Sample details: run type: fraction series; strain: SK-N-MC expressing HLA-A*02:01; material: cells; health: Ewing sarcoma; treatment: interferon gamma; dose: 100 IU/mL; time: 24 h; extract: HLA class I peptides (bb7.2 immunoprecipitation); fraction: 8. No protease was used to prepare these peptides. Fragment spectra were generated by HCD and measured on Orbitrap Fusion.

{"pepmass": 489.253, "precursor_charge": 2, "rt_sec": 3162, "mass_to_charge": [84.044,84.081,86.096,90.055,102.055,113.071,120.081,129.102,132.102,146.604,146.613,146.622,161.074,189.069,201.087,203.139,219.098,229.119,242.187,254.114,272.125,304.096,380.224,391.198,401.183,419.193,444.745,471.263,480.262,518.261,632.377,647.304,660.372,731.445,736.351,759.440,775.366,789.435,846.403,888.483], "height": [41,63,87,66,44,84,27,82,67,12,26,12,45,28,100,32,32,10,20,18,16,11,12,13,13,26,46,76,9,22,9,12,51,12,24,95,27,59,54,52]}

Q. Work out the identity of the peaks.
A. 132.102 -> y1, 203.139 -> y2, 789.435 -> y7, 189.069 -> b2, 304.096 -> b3, 775.366 -> b7, 846.403 -> b8, 161.074 -> a2, 84.044 -> immonium E-H2O, 84.081 -> immonium K-NH3, 86.096 -> immonium L/I, 102.055 -> immonium E

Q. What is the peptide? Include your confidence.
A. GMDEKTIAL (very strong)

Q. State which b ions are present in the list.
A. b2, b3, b7 and b8.

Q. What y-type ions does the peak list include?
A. y1, y2 and y7.

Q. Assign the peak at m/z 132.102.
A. The identity of the m/z 132.102 peak is y1: the last residue (L), charge 1+.

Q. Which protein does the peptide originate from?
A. Leukocyte surface antigen CD47 (CD47, Q08722), residues 171 to 179.